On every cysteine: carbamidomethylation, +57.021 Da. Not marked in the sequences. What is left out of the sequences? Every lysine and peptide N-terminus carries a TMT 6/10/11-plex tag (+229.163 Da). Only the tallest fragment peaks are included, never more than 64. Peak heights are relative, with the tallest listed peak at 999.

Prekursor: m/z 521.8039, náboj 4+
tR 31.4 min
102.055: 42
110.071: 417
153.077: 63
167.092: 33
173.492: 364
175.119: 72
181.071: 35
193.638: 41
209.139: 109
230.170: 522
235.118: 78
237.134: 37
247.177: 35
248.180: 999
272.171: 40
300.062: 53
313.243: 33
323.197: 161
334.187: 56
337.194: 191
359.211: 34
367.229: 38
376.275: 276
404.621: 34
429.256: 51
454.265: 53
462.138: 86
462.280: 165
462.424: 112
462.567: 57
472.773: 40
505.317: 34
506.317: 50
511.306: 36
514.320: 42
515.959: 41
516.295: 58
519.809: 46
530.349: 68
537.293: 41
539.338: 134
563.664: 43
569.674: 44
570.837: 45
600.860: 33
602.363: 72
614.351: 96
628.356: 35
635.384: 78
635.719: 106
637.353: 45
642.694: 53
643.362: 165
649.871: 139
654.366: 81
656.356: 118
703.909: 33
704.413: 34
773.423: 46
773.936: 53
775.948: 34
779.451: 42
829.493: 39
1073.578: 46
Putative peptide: RASEIASEKDYK (confidence 99%)
PTMs: only the fixed ones
Monoisotopic mass: 2083.1882 Da
Precursor mass error: -0.8 ppm
Matched intensity: 32%
Bonds covered: 9 of 11
Measured neutral mass: 2083.186 Da
Residues whose order the peaks leave open: A2-E4
Peak identities: 376.275 y1; 539.338 y2; 654.366 y3; 506.317 y4 2+; 570.837 y5 2+; 614.351 y6 2+; 649.871 y7 2+; 193.638 b1 2+; 337.194 b4 2+; 429.256 b6 2+; 472.773 b7 2+; 1073.578 b8; 537.293 b8 2+; 515.959 b10 3+; 656.356 b4-NH3; 102.055 imm(E); 230.170 intact tag; 516.295 b10 3+ isotope

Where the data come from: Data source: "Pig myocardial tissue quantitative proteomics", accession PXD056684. Source species: Sus scrofa domesticus. Sample details: strain: Large White; material: myocardial tissue. Digestion: trypsin. Spectra were acquired by HCD fragmentation; the instrument was Orbitrap Fusion.